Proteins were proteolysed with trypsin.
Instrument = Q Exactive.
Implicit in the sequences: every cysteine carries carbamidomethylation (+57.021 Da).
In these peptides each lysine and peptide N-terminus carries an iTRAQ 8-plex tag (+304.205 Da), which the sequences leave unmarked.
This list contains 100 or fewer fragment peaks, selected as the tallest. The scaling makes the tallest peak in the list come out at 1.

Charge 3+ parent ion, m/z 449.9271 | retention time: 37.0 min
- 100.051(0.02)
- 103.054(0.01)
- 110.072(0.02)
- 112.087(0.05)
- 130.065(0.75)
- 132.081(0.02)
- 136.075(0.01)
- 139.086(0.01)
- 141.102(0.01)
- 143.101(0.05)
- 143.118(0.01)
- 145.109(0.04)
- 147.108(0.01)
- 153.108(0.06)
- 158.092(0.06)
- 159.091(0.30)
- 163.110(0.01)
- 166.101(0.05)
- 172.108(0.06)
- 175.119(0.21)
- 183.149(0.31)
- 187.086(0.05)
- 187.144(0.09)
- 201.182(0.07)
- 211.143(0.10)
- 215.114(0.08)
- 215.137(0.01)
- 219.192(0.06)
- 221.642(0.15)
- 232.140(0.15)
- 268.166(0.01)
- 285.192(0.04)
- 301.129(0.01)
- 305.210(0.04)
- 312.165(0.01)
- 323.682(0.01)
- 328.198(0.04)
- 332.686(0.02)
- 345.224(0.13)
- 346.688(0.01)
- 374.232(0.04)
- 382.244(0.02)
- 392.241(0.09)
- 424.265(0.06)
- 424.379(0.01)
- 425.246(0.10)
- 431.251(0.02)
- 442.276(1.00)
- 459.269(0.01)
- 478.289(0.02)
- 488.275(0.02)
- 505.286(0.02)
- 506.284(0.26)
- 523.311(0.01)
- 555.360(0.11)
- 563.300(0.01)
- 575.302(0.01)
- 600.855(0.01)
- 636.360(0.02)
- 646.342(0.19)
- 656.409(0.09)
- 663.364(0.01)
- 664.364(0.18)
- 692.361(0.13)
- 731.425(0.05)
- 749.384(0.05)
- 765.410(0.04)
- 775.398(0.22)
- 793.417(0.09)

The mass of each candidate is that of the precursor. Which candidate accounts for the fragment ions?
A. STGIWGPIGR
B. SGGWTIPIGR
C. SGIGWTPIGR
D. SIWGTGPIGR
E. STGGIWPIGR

Final answer: B, SGGWTIPIGR.

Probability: 0.99
Annotated peaks:
112.087,imm(R-NH3)
158.092,y1-NH3
159.091,imm(W)
175.119,y1
183.149,internal IP-CO
187.144,internal TI-CO
211.143,internal IP
215.114,y2-NH3
215.137,internal TI
221.642,y4(2+)
232.140,y2
268.166,internal PIG
301.129,internal GGW
305.210,intact tag
328.198,y3-NH3
345.224,y3
392.241,b1
424.265,y4-H2O
425.246,y4-NH3
431.251,b2-H2O
442.276,y4
478.289,a3
488.275,b3-H2O
506.284,b3
555.360,y5
656.409,y6
692.361,b4
775.398,b5-H2O
793.417,b5